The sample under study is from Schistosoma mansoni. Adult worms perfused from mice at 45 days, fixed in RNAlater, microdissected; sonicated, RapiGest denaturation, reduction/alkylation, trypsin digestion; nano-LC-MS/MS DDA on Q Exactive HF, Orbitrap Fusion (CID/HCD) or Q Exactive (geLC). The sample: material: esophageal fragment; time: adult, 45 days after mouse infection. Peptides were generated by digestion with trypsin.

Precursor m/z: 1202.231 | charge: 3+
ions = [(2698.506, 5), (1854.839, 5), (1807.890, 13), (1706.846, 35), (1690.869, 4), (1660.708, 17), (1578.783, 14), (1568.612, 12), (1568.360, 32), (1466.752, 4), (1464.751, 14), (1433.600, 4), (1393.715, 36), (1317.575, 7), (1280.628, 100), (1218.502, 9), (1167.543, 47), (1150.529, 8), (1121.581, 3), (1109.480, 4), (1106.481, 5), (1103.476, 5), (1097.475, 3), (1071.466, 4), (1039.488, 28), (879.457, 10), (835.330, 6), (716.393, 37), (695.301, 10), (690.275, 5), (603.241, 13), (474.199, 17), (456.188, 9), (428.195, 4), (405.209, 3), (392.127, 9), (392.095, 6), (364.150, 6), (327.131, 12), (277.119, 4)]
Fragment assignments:
| m/z | ion |
|---|---|
| 405.209 | y3+ +TER |
| 716.393 | y6+ +PLT |
| 879.457 | y7+ +Y |
| 1039.488 | y8+ +C(cam) |
| 1167.543 | y9+ +Q |
| 1280.628 | y10+ +I |
| 1393.715 | y11+ +I |
| 1464.751 | y12+ +A |
| 1578.783 | y13+ +N |
| 1706.846 | y15+ +GA |
| 1807.890 | y16+ +T |
| 327.131 | b3+ +(pyro)-QQS |
| 474.199 | b4+ +F |
| 603.241 | b5+ +E |
| 690.275 | b6+ +S |
| 1103.476 | b9+ +YLH |
| 1218.502 | b10+ +D |
| 1317.575 | b11+ +V |
| 1660.708 | b14+ +DLD |
| 1106.481 | b20++ |
| 1150.529 | y9-NH3+ |
| 456.188 | b4-H2O+ |
| 835.330 | b7-H2O+ |
| 1097.475 | b20-H2O++ |
| 277.119 | internal-FE |
| 364.150 | internal-SFE |
Interpretation: (pyro)-QQSFESYLHDVDLDHTGANAIIQC(cam)YPLTTER (99%)
Mods: cyclisation to pyroglutamate on the N-terminus and carbamidomethylation on C24 | Calculated mass: 3603.6576 Da | Bonds covered: 19 of 30 | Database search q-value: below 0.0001 | Observed mass: 3603.671 Da